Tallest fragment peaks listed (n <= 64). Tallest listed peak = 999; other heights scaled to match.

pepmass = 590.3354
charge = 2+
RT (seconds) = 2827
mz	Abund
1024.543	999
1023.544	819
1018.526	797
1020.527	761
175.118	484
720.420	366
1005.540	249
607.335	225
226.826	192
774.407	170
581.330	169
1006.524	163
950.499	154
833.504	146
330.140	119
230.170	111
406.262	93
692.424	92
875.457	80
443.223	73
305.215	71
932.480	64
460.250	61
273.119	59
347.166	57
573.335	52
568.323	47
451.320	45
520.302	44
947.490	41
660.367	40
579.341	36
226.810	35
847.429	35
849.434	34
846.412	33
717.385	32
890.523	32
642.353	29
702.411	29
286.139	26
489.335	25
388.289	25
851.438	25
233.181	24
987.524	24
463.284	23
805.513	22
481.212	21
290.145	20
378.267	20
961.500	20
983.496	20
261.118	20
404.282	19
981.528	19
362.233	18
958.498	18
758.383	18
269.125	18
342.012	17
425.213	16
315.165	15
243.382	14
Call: (tmtpro)-TGGSLLGDR, probability 99%
Chemical formula: C43[13C]7H87N13[15N]2O17
Calculated mass: 1178.6580 Da
Explained intensity: 34%
Bonds covered: 8 of 8
Protein match: Fused isobutyryl-CoA mutase (icmF, Q6MLZ8)
Residues: 242-250
Organism: Bdellovibrio bacteriovorus
Precursor neutral mass: 1178.656 Da
Annotation:
| m/z | ion |
|---|---|
| 175.118 | y1 |
| 273.119 | y2-17 |
| 286.139 | internal-LGD |
| 290.145 | y2 |
| 305.215 | whole tag |
| 315.165 | internal-GGSL |
| 330.140 | y3-17 |
| 347.166 | y3 |
| 378.267 | a1 |
| 406.262 | b1 |
| 443.223 | y4-17 |
| 460.250 | y4 |
| 463.284 | b2 |
| 520.302 | b3 |
| 573.335 | y5 |
| 579.341 | a4 |
| 581.330 | precursor-18^2 |
| 607.335 | b4 |
| 642.353 | y6-18 |
| 660.367 | y6 |
| 692.424 | a5 |
| 702.411 | b5-18 |
| 717.385 | y7 |
| 720.420 | b5 |
| 774.407 | y8 |
| 805.513 | a6 |
| 833.504 | b6 |
| 890.523 | b7 |

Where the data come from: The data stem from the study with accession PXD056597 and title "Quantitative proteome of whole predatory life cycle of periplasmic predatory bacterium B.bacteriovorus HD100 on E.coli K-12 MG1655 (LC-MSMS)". Sample: Bdellovibrio bacteriovorus HD100. Conditions of this sample: strain: HD100 and K-12 MG1655; material: cell pellet; genotype: wild type; medium: Ca/HEPES buffer. Proteolysis: trypsin. Acquired on Orbitrap Fusion Lumos.